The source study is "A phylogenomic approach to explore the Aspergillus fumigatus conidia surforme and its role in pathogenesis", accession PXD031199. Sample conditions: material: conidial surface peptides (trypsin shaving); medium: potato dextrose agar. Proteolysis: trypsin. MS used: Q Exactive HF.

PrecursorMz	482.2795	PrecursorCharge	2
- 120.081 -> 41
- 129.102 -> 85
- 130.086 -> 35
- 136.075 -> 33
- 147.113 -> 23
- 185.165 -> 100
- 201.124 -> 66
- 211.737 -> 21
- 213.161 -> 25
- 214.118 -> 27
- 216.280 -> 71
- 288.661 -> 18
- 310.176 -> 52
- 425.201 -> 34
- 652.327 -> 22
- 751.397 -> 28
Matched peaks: 147.113 = y1 | 310.176 = y2 | 425.201 = y3 | 652.327 = y5 | 751.397 = y6 | 213.161 = b2 | 129.102 = y1-H2O | 130.086 = y1-NH3 | 185.165 = a2 | 214.118 = internal VN | 136.075 = imm. Y
Suggested sequence: LVVNLDYK
Conf.: very strong
Modifications: none; Molecular formula: C45H74N10O13; Theoretical neutral mass: 962.5437 Da; Bonds covered: 5 of 7; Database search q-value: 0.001; Neutral mass: 962.544 Da; Order taken from the database: L1-V2, N4-L5